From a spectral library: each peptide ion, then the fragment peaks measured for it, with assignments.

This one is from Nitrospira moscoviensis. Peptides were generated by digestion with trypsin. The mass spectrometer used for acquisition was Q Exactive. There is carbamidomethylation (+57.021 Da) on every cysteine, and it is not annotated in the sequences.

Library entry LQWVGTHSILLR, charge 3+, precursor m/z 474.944
103.039 11
110.071 42 Imm-H
120.081 12
127.075 100
130.064 22
131.117 83
133.085 56
157.085 40
159.091 35 Imm-W
175.096 9
175.118 41 y_1
177.112 20
186.127 13
195.122 16
201.111 28
208.096 18
225.123 22 b_2-NH3
241.132 26
242.149 35 b_2
245.137 12
258.159 49
263.147 20
270.122 11
288.202 10 y_2
360.729 10 y_6-H2O 2+
369.733 38 y_6 2+
401.285 14 y_3
409.237 12
411.251 9 y_7-H2O 2+
439.252 31
448.767 26 y_8 2+
489.292 9 y_9-H2O 2+
498.302 20 y_9 2+
514.368 20 y_4
582.827 26 y_10-NH3 2+
601.400 54 y_5
646.855 10 y_11-NH3 2+
738.459 28 y_6
896.528 69 y_8
995.594 15 y_9
Probability correct: 99%

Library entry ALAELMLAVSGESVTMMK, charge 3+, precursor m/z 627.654
130.065 32
130.086 22 y_1-NH3
133.085 38
136.075 42
147.112 38 y_1
157.132 100 a_2
175.118 35
183.148 23
185.127 83 b_2
185.164 22
213.157 22
220.176 21
225.041 34
226.043 40
227.040 22
239.093 50
240.095 72
241.091 57
245.129 21
256.165 38 b_3
278.152 28 y_2
314.170 59 internal LAE
340.151 27
352.186 39
365.623 21
385.202 26 b_4
400.257 42
451.254 34
461.335 23
510.242 54 y_4
584.349 42
629.334 45 b_6
655.391 38
696.337 26 y_6
768.471 40
836.203 29
882.406 38 y_8
969.437 58 y_9
1349.415 21
1781.286 24
Probability correct: 99%

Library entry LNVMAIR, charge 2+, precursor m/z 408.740
70.066 14
72.081 11 Imm-V
72.289 7
84.081 8
86.097 100 Imm-L/I
88.040 4
102.055 3
110.071 3
120.080 8
129.102 8
130.086 3
136.075 11
141.102 4
147.112 4
157.133 4
158.092 4 y_1-NH3
171.113 3
175.118 15 y_1
183.112 11
186.124 5
201.122 55
204.133 16
211.107 6 b_2-NH3
228.133 16 b_2
229.117 7
258.144 3
269.127 4
271.176 4 y_2-NH3
282.180 5
286.138 13
288.202 3 y_2
303.200 7
359.238 10 y_3
391.193 4
473.307 4
490.279 14 y_4
549.312 3
588.333 7
589.344 13 y_5
703.389 5 y_6
Probability correct: 99%